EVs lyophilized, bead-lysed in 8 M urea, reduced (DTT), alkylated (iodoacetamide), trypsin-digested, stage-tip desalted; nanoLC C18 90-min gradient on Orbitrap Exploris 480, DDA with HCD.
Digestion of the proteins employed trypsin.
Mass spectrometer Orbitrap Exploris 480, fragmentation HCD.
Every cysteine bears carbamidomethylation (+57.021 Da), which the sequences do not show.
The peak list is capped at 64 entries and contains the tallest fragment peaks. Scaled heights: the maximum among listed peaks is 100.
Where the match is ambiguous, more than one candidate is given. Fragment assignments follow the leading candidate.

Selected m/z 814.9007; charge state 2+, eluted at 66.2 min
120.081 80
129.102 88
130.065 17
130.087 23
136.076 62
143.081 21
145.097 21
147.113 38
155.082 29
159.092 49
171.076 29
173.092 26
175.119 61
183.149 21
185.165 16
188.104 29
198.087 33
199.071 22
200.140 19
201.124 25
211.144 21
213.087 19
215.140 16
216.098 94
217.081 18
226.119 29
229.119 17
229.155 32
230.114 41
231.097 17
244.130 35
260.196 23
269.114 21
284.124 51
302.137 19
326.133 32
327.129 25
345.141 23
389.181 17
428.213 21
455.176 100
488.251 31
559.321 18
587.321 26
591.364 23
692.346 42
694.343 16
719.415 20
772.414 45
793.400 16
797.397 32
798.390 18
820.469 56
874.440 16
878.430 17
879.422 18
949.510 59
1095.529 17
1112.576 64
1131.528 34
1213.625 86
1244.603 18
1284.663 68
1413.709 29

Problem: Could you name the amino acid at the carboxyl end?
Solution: Arginine [R].

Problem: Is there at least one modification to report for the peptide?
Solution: No, nothing to report.

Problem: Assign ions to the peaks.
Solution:
mz,ion
120.081,imm(F)
136.076,imm(Y)
175.119,y1
188.104,a2
198.087,b2-H2O
199.071,b2-NH3
216.098,b2
284.124,internal TEA-H2O
302.137,internal TEA
327.129,b3-H2O
345.141,b3
591.364,y5
719.415,y6
820.469,y7
949.510,y8
1112.576,y9
1213.625,y10
1284.663,y11
1413.709,y12

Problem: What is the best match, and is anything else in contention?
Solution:
- NTEATYETQFGLVR - 99%